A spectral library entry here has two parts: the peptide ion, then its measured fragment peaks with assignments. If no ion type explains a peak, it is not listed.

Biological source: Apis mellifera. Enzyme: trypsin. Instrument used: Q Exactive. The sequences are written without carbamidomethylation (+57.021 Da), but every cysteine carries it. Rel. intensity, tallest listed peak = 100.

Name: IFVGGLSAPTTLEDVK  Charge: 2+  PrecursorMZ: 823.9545
120.081 <25>[immonium F] 129.102 <13>[y1-H2O] 147.112 <12>[y1] 233.164 <54>[a2] 261.159 <53>[b2]
657.303 <24>[int PTTLED] 704.381 <9>[y6] 902.482 <100>[y8] 973.519 <23>[y9] 1060.550 <63>[y10]
1173.625 <13>[y11] 1287.675 <53>[y13]
Confidence: 99%